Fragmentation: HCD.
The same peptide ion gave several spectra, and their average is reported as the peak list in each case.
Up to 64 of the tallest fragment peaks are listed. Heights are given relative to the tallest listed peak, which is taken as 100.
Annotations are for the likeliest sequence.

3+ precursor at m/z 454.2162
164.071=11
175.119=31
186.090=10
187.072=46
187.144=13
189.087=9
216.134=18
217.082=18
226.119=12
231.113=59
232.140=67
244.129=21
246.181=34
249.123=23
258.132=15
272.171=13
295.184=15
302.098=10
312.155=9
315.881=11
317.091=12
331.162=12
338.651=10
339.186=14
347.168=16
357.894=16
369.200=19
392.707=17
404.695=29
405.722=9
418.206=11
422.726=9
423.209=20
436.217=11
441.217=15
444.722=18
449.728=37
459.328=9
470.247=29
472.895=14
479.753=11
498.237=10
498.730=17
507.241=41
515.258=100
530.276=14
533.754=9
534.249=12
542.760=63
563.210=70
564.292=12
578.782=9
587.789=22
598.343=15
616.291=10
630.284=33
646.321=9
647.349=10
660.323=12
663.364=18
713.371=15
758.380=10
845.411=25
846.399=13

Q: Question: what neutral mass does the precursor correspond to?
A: Taking the proton mass 1.00728 off the m/z and then multiplying by 3 gives 1359.627 Da.

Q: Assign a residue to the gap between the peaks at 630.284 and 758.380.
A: It works out to 128.096, which fits lysine (K) (residue mass 128.095).

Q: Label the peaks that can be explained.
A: y_1 +R 175.12; y_2 +G 232.14; y_3 +D 347.17; y_4 +A 418.21; y_5 +P 515.26; y_5^2+ 258.13; y_6 +D 630.28; y_7 +K 758.38; y_8 +S 845.41; y_8^2+ 423.21; y_9^2+ +L 479.75; y_10^2+ +T 530.28; y_11^2+ +D 587.79; b_2 +DA 187.07; b_3 +D 302.10; y_11-18^2+ 578.78; int. SKD 331.16; y_8 isotope 846.40

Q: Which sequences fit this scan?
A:
#1 DADTLSKDPADGR (high, 99%)

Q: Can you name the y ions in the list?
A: y1, y2, y3, y4, y5, y6, y7, y8, y9, y10 and y11.

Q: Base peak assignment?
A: The peak at m/z 515.258 is assigned to y_5, which represents the last 5 residues (PADGR), charge 1+.